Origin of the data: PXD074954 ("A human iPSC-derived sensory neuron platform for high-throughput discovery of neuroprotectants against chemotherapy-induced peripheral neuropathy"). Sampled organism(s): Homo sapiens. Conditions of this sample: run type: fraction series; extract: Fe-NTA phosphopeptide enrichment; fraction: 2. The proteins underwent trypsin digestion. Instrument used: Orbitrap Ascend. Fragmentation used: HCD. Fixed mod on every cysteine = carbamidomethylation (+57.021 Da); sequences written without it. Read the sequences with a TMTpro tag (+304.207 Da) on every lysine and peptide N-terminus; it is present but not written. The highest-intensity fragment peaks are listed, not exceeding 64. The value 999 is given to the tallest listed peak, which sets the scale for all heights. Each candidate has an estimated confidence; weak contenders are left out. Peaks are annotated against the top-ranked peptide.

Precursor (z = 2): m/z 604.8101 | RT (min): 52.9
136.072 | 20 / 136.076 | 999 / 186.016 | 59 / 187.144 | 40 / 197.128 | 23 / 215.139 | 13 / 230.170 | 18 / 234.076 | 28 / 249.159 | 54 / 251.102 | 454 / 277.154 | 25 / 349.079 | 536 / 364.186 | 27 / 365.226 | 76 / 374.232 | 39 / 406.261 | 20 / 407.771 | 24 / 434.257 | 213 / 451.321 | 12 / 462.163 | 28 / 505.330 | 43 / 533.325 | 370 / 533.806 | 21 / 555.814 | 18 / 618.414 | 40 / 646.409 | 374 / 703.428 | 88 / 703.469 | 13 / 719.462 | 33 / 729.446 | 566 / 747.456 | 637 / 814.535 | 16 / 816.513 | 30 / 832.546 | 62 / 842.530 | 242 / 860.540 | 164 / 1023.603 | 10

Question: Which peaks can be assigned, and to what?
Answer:
mz,ion
136.076,immonium Y
186.016,y1+
187.144,internal-IT-CO
197.128,internal-IT-H2O
215.139,internal-IT
249.159,internal-IY-CO
251.102,y2-H3PO4+
277.154,internal-IY
349.079,y2+
364.186,y3-H3PO4+
406.261,a1+
434.257,b1+
462.163,y3+
505.330,a2+
533.325,b2+
618.414,a3+
646.409,b3+
719.462,a4+
729.446,b4-H2O+
747.456,b4+
832.546,a5+
842.530,b5-H2O+
860.540,b5+
1023.603,b6+

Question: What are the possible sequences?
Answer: EVITIYS[Phospho]
Estimated confidence: confident, 99%

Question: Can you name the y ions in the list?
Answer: y1, y2 and y3.

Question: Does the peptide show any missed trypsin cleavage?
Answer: No site was missed.